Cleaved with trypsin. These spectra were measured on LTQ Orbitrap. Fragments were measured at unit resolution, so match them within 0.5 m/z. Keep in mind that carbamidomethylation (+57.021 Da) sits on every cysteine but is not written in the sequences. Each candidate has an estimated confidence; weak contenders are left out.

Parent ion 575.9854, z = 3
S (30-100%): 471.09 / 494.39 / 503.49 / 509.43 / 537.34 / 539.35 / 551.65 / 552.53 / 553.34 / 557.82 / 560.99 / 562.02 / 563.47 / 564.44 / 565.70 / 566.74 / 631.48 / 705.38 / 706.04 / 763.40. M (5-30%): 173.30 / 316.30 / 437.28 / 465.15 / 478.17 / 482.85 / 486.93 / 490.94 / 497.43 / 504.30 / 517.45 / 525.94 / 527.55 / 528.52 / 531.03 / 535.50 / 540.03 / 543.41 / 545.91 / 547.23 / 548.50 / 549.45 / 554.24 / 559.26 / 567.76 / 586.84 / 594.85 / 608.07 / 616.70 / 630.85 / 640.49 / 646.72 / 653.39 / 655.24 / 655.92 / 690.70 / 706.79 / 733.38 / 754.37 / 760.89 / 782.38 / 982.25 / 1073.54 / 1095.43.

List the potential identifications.
SLDTHVTNNLHSIIR(+6.02)
Confidence: 0.99

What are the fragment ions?
763.40: y13^2
509.43: y13^3
631.48: y5
471.09: y12^3
706.04: y12^2
494.39: y4
537.34: y9^2
539.35: b10-H2O^2
548.50: b10^2
754.37: b7
616.70: b11^2
316.30: b3 or y5^2
586.84: y10^2
547.23: y14^3
653.39: b6
608.07: b11-H2O^2
1073.54: y9
482.85: b9-H2O^2
486.93: y8^2
173.30: a2
1095.43: b10

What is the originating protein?
Tubulin--tyrosine ligase-like protein 12 (Ttll12, Q3UDE2), residues 421 to 435.

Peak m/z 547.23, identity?
For m/z 547.23, the assignment is y14^3: the last 14 residues (LDTHVTNNLHSIIR), charge 3+.